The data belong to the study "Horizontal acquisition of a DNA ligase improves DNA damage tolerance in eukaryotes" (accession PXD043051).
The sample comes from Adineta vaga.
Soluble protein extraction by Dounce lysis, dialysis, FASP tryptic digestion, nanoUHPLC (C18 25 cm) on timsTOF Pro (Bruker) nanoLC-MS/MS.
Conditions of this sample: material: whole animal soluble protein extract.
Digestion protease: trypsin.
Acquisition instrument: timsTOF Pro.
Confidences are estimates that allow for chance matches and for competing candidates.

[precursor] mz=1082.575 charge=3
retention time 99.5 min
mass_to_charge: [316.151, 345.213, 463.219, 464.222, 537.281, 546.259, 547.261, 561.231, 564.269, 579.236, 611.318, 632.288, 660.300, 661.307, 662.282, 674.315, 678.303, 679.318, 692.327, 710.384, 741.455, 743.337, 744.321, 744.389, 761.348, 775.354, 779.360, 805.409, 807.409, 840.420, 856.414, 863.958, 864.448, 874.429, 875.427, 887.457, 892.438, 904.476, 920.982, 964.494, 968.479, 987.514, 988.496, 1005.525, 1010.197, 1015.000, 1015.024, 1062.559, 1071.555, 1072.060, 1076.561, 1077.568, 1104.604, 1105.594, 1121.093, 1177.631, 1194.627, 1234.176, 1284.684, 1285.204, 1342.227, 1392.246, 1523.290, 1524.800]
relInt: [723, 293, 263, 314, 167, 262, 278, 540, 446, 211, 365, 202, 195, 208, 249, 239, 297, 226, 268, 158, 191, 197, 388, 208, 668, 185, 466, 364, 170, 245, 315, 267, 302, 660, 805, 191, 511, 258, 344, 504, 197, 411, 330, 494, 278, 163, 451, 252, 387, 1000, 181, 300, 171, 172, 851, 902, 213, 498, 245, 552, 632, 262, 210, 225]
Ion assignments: no assignments
First choice: unknown
Neutral mass: 3244.703 Da